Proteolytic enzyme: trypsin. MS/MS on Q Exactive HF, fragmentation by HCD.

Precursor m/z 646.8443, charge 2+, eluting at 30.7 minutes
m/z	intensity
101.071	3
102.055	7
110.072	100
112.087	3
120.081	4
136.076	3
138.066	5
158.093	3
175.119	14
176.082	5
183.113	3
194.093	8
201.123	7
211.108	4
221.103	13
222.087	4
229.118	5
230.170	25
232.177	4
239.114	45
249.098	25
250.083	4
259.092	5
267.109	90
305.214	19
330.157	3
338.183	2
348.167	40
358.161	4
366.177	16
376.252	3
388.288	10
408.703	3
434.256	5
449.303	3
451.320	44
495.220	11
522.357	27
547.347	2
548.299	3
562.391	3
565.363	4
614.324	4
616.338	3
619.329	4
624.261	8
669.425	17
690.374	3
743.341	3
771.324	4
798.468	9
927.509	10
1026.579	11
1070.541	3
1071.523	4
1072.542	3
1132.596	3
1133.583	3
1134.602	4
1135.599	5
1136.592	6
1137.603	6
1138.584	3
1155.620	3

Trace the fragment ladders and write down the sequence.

With m/z 646.8443 and charge 2+, the precursor has a neutral mass of 1291.674 Da.

y series from the C-terminal end, starting value H2O + H+ (19.018):
y1 451.320: +432.302 = K(+304.21)
y2 522.357: +71.037 = A
y3 669.425: +147.068 = F
y4 798.468: +129.043 = E
y5 927.509: +129.041 = E
y6 1026.579: +99.070 = V
y7 1155.620: +129.041 = E
Final y -> MH+: 137.06 = H

b fragments, read from the N-terminus, starting with one proton (1.007):
b2 267.109: +266.102 = possibly E + H
b3 366.177: +99.068 = V
b4 495.220: +129.043 = E
b5 624.261: +129.041 = E
b6 771.324: +147.063 = F
From the final b ion to the whole peptide (MH+ minus water): 503.35 = possibly A + K(+304.21)

The peptide HEVEEFAK[TMTpro] is the match, with a theoretical mass of 1291.673 Da.

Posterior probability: 0.99
Explained peaks:
451.320	y1 +K[TMTpro]
522.357	y2 +A
669.425	y3 +F
798.468	y4 +E
927.509	y5 +E
1026.579	y6 +V
1155.620	y7 +E
267.109	b2 +HE
366.177	b3 +V
495.220	b4 +E
624.261	b5 +E
771.324	b6 +F
1137.603	y7-18
1138.584	y7-17
249.098	b2-18
348.167	b3-18
239.114	a2
338.183	a3
743.341	a6
201.123	int. EV-28
211.108	int. EV-18
229.118	int. EV
259.092	int. EE
358.161	int. EVE
102.055	immonium E
110.072	immonium H
120.081	immonium F
305.214	whole tag